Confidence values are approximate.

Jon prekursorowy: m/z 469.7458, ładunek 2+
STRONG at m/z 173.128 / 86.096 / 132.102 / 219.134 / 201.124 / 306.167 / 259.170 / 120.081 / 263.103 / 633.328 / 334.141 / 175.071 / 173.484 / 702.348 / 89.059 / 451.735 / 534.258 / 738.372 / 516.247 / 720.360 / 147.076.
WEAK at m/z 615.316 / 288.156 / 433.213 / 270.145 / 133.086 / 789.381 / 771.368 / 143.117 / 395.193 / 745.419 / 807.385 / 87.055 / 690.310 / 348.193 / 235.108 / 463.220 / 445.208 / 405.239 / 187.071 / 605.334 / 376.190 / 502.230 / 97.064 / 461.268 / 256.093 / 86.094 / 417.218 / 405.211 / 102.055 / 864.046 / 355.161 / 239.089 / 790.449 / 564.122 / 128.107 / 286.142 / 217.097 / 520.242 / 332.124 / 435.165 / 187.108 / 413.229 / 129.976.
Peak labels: y1+ (132.10), y2+ (219.13), y3+ (306.17), y4+ (405.24), y7+ (738.37), b2+ (201.12), b3+ (348.19), b4+ (463.22), b5+ (534.26), b6+ (633.33), b7+ (720.36), b8+ (807.39), y3-H2O+ (288.16), b4-H2O+ (445.21), b5-H2O+ (516.25), b6-H2O+ (615.32), b7-H2O+ (702.35), b8-H2O+ (789.38), a2+ (173.13), a6+ (605.33), SS-CO internal (147.08), SS internal (175.07), DA internal (187.07), VS internal (187.11), FD-CO internal (235.11), FD internal (263.10), DAV internal (286.14), FDA internal (334.14), LFD internal (376.19), FDAV internal (433.21), immonium L/I (86.10), immonium F (120.08)
Best hit: SLFDAVSSL (confidence 99%)
Modifications: none | Calculated monoisotopic mass: 937.4757 Da | Error: +1.5 ppm | Intensity explained: 76% | Bond coverage: 7 of 8 | Protein's organism: Homo sapiens | Precursor neutral mass: 937.477 Da

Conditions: Organism: Homo sapiens. Experimental condition: run type: fraction series; strain: SK-N-MC expressing HLA-A*02:01; material: cells; health: Ewing sarcoma; treatment: interferon gamma; dose: 100 IU/mL; time: 24 h; extract: HLA class I peptides (bb7.2 immunoprecipitation); fraction: 1. Proteolytic digestion was not part of the sample preparation. Instrument: Orbitrap Fusion; fragmentation: HCD.